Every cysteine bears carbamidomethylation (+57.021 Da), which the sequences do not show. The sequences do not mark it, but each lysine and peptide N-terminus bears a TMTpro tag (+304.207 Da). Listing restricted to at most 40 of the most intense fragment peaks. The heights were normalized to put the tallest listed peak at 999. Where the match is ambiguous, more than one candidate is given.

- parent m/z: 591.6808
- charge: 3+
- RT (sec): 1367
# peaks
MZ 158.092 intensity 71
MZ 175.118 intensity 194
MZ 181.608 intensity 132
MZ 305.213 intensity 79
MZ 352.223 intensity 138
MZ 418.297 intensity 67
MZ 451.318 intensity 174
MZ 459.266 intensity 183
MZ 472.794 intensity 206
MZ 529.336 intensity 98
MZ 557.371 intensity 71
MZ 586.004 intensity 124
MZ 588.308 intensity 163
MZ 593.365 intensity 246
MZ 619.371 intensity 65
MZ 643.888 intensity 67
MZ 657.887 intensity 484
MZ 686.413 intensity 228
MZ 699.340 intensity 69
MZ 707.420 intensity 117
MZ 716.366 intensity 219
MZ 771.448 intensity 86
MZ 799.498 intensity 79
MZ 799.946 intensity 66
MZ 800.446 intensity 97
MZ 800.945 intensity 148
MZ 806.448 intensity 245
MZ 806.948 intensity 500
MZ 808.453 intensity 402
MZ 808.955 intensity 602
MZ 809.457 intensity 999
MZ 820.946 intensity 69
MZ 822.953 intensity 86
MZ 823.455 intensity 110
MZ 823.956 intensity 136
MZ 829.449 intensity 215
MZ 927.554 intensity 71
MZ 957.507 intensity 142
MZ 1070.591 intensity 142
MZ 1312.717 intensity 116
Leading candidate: RLELQLQEVQGR (prob. 99%)
Formula: C70[13C]7H134N22[15N]2O23
Monoisotopic mass: 1772.0229 Da
Error: -1.3 ppm
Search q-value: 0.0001
Protein match: Myosin-14 (MYH14, Q7Z406)
Species: Homo sapiens
Neutral mass: 1772.021 Da
Order taken from the database: L2-E3
Fragment matches:
158.092 y1-NH3
175.118 y1
305.213 tag ion
352.223 b3++
459.266 y4
472.794 b5++
529.336 b6++
557.371 b2-NH3
586.004 precursor-NH3+++
588.308 y5
593.365 b7++
657.887 b8++
686.413 b3-NH3
699.340 y6-NH3
707.420 b9++
716.366 y6
771.448 b10++
799.498 b4-NH3
829.449 y7
927.554 b5-NH3
957.507 y8
1070.591 y9
1312.717 y11

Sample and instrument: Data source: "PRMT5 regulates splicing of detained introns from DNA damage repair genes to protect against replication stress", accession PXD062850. Species of origin: Homo sapiens. The study asks why Merkel cell carcinoma cells are sensitive to PRMT5 inhibition. Cells were treated with a PRMT5 inhibitor for 4, 8 or 12 days and profiled by multiplexed TMT proteomics, alongside CRISPR screening and transcriptome analysis of detained intron splicing. Sample details: material: Merkel cell carcinoma cells. The proteins underwent trypsin digestion. Spectra from Orbitrap Eclipse, fragmentation method HCD.